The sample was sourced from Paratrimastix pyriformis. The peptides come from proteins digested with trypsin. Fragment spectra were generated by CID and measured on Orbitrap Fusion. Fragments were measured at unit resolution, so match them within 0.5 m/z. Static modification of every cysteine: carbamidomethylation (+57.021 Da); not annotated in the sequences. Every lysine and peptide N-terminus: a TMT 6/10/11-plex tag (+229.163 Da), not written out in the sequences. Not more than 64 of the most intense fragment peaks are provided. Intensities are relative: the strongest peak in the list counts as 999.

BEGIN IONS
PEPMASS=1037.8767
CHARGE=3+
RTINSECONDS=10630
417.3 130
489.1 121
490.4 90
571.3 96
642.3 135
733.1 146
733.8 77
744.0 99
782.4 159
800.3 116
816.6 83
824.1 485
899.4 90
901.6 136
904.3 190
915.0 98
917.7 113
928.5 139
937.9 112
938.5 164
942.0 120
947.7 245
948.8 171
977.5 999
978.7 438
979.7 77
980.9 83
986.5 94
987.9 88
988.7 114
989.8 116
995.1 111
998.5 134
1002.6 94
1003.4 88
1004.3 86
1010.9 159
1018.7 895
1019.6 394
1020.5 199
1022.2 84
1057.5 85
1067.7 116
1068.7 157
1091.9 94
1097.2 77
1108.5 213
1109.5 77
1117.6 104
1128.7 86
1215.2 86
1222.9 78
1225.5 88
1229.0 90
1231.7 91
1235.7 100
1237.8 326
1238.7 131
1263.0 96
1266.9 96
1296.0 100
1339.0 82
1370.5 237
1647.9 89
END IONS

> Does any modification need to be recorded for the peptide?
No, nothing to report.

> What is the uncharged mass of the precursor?
Mass (neutral) 3110.608 Da, computed as (m/z − 1.00728) × 3.

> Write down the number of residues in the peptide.
Residues: 25.

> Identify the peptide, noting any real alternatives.
EIVASAFAPFGDIVDIEMPMSTANK
Match confidence: 0.99

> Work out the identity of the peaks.
977.5 [y(7)], 1108.5 [y(8)], 1237.8 [y(9)], 733.8 [y(11)++], 1235.7 [y(21)++], 571.3 [b(3)], 642.3 [b(4)], 800.3 [b(6)], 947.7 [b(7)], 1018.7 [b(8)], 824.1 [b(14)++], 1002.6 [b(17)++], 1225.5 [b(21)++], 782.4 [b(6)-H2O], 948.8 [b(7) iso1], 978.7 [y(7) iso1], 1019.6 [b(8) iso1], 1109.5 [y(8) iso1], 1238.7 [y(9) iso1]

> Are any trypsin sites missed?
None.

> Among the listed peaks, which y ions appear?
y7, y8, y9, y11 and y21.